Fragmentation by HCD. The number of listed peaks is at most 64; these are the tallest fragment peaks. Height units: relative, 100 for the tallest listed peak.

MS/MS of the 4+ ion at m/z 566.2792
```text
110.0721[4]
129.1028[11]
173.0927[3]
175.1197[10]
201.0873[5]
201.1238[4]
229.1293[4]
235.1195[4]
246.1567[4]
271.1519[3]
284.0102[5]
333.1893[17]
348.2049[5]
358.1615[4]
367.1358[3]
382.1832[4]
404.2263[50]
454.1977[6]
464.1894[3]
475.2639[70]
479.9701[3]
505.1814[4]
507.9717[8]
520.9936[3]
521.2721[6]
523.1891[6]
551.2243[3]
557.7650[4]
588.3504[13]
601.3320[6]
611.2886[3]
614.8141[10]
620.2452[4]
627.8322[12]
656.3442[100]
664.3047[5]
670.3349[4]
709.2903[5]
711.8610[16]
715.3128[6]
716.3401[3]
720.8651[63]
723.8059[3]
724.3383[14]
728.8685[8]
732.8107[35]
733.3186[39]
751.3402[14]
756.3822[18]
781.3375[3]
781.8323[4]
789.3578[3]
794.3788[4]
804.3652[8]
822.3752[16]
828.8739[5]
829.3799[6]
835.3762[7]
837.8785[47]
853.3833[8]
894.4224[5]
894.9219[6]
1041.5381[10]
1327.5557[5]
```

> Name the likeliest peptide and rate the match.
LPHGGN[+0.9840]SSAEGGRPGPSDIAASAR (firm)

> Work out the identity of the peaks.
110.0721 is H immonium | 173.0927 is internal AE-28 | 175.1197 is y1 | 201.0873 is internal AE | 229.1293 is y2-17 | 235.1195 is internal PH | 246.1567 is y2 | 271.1519 is internal GGR | 333.1893 is y3 | 348.2049 is b3 | 367.1358 is internal HGGN[+0.9840] | 404.2263 is y4 | 454.1977 is internal PGPSD | 464.1894 is internal PHGGN[+0.9840] | 475.2639 is y5 | 521.2721 is y11(2+) | 551.2243 is internal PHGGN[+0.9840]S | 588.3504 is y6 | 611.2886 is b13(2+) | 627.8322 is y13(2+) | 656.3442 is y14(2+) | 664.3047 is b7 | 711.8610 is y15-18(2+) | 720.8651 is y15(2+) | 751.3402 is b8 | 756.3822 is y16(2+) | 794.3788 is a9 | 804.3652 is b9-18 | 822.3752 is b9 | 828.8739 is b18-18(2+) | 829.3799 is b18-18(2+) 13C | 837.8785 is b18(2+) | 894.4224 is b19(2+) | 894.9219 is b19(2+) 13C | 1041.5381 is y11

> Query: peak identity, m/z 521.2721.
At m/z 521.2721: y11(2+), corresponding to the last 11 residues (PGPSDIAASAR), charge 2+.

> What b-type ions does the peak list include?
b3, b7, b8, b9, b13, b18 and b19.